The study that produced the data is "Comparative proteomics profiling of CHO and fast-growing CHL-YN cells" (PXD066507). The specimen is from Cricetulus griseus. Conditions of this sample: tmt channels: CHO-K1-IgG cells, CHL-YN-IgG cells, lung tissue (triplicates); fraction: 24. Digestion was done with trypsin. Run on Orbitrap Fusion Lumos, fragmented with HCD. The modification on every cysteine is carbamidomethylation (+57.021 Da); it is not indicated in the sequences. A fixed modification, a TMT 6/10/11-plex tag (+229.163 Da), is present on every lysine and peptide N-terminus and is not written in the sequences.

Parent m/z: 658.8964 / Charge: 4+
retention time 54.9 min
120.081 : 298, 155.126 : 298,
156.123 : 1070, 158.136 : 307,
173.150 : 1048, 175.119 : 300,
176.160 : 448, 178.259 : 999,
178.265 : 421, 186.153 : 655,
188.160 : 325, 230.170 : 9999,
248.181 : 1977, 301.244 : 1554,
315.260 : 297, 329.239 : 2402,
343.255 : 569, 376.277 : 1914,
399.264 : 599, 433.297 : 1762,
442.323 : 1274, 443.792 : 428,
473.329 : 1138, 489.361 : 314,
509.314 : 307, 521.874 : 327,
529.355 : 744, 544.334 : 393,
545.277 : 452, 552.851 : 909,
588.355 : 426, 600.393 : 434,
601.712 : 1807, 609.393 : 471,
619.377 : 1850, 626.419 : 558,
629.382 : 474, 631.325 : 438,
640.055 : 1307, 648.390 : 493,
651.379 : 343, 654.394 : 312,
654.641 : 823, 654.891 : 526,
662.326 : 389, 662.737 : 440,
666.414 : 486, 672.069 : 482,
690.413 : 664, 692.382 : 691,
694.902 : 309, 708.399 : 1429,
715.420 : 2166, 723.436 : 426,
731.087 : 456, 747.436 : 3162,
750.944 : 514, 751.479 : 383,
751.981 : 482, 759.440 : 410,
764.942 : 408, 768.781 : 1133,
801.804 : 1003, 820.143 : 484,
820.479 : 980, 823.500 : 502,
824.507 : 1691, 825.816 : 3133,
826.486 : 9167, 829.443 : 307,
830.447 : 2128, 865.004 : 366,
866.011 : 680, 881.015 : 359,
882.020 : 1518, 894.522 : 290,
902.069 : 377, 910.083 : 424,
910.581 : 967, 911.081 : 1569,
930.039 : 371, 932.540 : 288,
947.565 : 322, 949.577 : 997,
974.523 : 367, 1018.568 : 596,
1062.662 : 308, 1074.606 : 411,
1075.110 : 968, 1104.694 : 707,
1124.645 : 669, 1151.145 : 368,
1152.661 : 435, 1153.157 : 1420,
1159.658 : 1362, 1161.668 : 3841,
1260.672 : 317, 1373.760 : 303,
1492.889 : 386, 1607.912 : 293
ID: VLSADDKNNIKGAWGK
How sure: 0.99
Could also be: n/a
PTMs: only the fixed ones
Molecular formula: C107[13C]16H202N26[15N]4O32
Error: +1.7 ppm
Observed mass: 2631.556 Da
Order not fixed by the main ion series: none
Peaks accounted for: y1 = 376.277, y2 = 433.297, y3 = 619.377, y4 = 690.413, y5 = 747.436, y6 = 1104.694, y6²⁺ = 552.851, y7²⁺ = 609.393, y8²⁺ = 666.414, y9²⁺ = 723.436, y10²⁺ = 902.069, y10³⁺ = 601.712, y11³⁺ = 640.055, y14³⁺ = 731.087, y15²⁺ = 1152.661, y15³⁺ = 768.781, b1 = 329.239, b2 = 442.323, b3 = 529.355, b4 = 600.393, b5 = 715.420, b6 = 830.447, b8²⁺ = 651.379, b9²⁺ = 708.399, b10²⁺ = 764.942, b11³⁺ = 629.382, b12³⁺ = 648.390, b13³⁺ = 672.069, y6-NH3²⁺ = 544.334, a1 = 301.244, parent-H2O⁴⁺ = 654.394, parent-NH3⁴⁺ = 654.641, tag ion = 230.170, parent-NH3⁴⁺ isotope = 654.891